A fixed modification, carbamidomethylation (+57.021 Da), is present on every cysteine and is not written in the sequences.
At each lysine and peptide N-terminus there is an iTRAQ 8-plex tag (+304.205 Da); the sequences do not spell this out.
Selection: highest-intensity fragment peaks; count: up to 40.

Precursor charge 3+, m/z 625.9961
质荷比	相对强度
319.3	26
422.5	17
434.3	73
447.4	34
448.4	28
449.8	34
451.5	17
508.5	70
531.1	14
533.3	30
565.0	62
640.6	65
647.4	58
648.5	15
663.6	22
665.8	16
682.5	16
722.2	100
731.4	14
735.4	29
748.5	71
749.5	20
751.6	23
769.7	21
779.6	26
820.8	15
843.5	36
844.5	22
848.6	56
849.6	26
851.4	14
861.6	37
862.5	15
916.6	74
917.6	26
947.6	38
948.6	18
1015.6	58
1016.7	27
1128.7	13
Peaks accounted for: y3 +GSR 319.3; y5 +VD 533.3; y6 +N 647.4; y7 +T 748.5; y8 +L 861.6; b3 +ETF 682.5; b5 +SF 916.6; b6 +V 1015.6; b7 +L 1128.7; b7^2 565.0; b11^2 779.6; b13^2 +GS 851.4; y7-NH3 731.4; y8-H2O^2 422.5; b4-H2O 751.6; b9-H2O^2 663.6; y4 or b1 434.3; y13^2 or b10^2 722.2; y6+i 648.5; y7+i 749.5; y8+i 862.5; b5+i 917.6; b6+i 1016.7
Peptide call: ETFSFVLTNVDGSR
Reliability: 0.99
Next best: none close
Calculated monoisotopic mass: 1874.9681 Da; Error: -0.9 ppm; Matched intensity: 61%; Bond coverage: 8 of 13

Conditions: The material is from Rattus rattus. The sample: material: INS-1E insulinoma cells; strain: INS-1E. Enzymatic digestion was performed using trypsin. Measured on LTQ Orbitrap Velos (CID). Fragment m/z values are accurate only to about 0.5.